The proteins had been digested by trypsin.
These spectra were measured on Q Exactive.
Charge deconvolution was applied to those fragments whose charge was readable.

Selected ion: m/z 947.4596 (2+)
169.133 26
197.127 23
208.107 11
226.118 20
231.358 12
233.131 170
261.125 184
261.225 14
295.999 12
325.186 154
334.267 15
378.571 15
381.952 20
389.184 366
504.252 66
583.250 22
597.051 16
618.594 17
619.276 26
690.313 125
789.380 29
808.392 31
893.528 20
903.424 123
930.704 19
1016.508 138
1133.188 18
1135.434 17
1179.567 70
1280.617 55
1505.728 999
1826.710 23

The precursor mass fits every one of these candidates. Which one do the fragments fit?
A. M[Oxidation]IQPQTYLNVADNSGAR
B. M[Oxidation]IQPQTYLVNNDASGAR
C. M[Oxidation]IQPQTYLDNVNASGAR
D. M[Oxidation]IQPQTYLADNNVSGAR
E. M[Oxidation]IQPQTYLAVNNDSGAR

Option A, M[Oxidation]IQPQTYLNVADNSGAR. Looking at matched b and y ions, we get 11 for A, 8 for B, 7 for C, 7 for D and 8 for E.

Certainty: high
Peak identities: y5 = 504.252 | y6 +D = 619.276 | y7 +A = 690.313 | y8 +V = 789.380 | y9 +N = 903.424 | y10 +L = 1016.508 | y11 +Y = 1179.567 | y12 +T = 1280.617 | y14 +PQ = 1505.728 | b2 +M[Oxidation]I = 261.125 | b3 +Q = 389.184 | y15-H2O++ = 808.392 | b2-CH4SO = 197.127 | b3-CH4SO = 325.186 | a2 = 233.131 | QP internal = 226.118